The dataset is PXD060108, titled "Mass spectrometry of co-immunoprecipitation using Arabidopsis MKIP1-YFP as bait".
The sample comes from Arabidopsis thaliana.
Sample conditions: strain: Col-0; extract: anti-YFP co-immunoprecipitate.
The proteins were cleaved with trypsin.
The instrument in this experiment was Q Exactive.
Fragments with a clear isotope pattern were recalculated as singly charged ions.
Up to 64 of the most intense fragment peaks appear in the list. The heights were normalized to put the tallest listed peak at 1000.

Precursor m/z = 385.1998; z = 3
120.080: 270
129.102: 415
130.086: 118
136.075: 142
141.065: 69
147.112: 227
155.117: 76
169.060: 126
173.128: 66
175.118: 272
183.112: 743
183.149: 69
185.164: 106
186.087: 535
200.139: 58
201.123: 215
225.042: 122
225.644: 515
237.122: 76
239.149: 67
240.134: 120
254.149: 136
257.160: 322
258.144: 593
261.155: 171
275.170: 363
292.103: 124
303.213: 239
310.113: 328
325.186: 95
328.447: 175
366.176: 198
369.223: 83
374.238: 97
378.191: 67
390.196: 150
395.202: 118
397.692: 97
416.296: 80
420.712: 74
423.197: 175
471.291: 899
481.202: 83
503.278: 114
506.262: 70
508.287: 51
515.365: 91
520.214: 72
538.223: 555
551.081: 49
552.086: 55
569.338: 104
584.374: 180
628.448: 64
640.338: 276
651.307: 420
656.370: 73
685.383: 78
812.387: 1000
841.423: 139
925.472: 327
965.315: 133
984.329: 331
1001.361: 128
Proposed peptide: EVLGDHIDQK, very high
Mods: none | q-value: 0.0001 | Precursor neutral mass: 1152.578 Da | Residues the ladder does not order: E1-V2, G4-D5
Assignments: 129.102 is y1-H2O, 130.086 is y1-NH3, 147.112 is y1, 201.123 is a2, 257.160 is y2-H2O, 258.144 is y2-NH3, 275.170 is y2, 310.113 is int. GDH, 366.176 is int. DHI, 390.196 is y3, 397.692 is y7-H2O++, 423.197 is int. LGDH, 481.202 is int. DHID, 503.278 is y4, 640.338 is y5, 651.307 is b6, 812.387 is y7, 925.472 is y8